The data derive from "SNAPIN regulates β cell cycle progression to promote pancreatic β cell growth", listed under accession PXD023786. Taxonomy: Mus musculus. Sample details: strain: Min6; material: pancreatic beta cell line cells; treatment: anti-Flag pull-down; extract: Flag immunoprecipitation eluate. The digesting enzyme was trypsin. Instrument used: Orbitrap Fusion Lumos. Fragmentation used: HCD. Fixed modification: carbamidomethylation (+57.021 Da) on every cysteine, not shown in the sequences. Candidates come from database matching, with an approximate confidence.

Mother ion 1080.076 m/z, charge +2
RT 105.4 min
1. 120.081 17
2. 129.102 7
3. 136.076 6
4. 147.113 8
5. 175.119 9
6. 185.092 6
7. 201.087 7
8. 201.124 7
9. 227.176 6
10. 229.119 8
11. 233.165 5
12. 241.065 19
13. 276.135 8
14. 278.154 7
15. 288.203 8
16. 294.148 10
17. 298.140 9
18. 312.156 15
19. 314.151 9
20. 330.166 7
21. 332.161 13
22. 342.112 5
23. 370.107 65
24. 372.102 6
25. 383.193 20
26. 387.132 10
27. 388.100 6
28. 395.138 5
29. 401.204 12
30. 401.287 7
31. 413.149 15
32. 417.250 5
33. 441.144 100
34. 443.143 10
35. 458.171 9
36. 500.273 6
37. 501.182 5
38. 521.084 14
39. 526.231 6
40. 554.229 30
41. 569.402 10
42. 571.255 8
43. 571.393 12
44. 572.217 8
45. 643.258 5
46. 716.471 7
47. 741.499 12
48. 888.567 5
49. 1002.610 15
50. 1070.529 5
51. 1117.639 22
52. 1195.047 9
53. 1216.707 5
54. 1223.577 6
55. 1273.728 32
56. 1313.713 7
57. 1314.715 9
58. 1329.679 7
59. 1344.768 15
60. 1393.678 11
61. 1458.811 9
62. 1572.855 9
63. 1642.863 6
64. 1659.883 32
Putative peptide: DLTAVSNNAGVDNFGLGLLLR
How sure: very strong
Molecular formula: C94H155N27O31
Theoretical neutral mass: 2158.1382 Da
Share of listed intensity explained: 37%
Bonds covered: 17 of 20
Protein: Succinyl-CoA:3-ketoacid coenzyme A transferase 1, mitochondrial (Oxct1, Q9D0K2)
Position in protein: 84-104
Taxon: Mus musculus
Neutral mass: 2158.137 Da
Interpreted peaks:
| m/z | ion |
|---|---|
| 120.081 | imm(F) |
| 175.119 | y1 |
| 201.124 | a2 |
| 229.119 | b2 |
| 288.203 | y2 |
| 312.156 | b3-H2O |
| 330.166 | b3 |
| 383.193 | b4-H2O |
| 401.204 | b4 |
| 401.287 | y3 |
| 500.273 | b5 |
| 571.393 | y5 |
| 741.499 | y7 |
| 888.567 | y8 |
| 1002.610 | y9 |
| 1117.639 | y10 |
| 1216.707 | y11 |
| 1273.728 | y12 |
| 1344.768 | y13 |
| 1458.811 | y14 |
| 1572.855 | y15 |
| 1642.863 | y16-NH3 |
| 1659.883 | y16 |